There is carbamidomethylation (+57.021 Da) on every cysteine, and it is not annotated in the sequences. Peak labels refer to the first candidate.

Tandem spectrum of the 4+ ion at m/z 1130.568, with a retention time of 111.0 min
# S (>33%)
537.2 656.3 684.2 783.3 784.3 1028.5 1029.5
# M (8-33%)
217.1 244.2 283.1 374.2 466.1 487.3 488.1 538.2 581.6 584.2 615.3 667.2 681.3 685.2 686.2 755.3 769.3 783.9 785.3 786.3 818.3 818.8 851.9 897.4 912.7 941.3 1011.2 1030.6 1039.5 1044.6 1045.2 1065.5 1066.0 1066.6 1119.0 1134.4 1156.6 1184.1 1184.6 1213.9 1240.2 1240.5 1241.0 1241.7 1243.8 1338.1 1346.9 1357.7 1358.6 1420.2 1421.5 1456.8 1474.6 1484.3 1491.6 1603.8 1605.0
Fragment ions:
818.3 → y(6)+
1028.5 → y(8)+ +PI
1156.6 → y(9)+ +K
1357.7 → y(11)+ +NS
1456.8 → y(12)+ +V
1603.8 → y(13)+ +F
851.9 → y(14)++ +V
1184.1 → y(19)++
1241.0 → y(20)++ +L
1346.9 → y(22)++ +LV
1420.2 → y(23)++ +F
1484.3 → y(24)++ +Q
1213.9 → y(30)+++
1066.6 → b(10)+
656.3 → b(12)++ +PF
667.2 → b(6)-H2O+
1029.5 → y(8)+ M+1
1358.6 → y(11)+ M+1
Best candidate: LHTDAFVPGQPFELQFLVLEN(deam)EYQVFVNSKPICQFAHR, weak, 55%; LHTDAFVPGQPFELQFLVLENEYQ(deam)VFVNSKPICQFAHR, very weak, 25%; LHTDAFVPGQPFELQ(deam)FLVLENEYQVFVNSKPICQFAHR, very weak, 5%; something unlisted, very weak, 15%
The site of the modification is ambiguous.

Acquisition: The protease used was trypsin. Tandem mass spectra were obtained by HCD. Fragment tolerance: 0.5 m/z.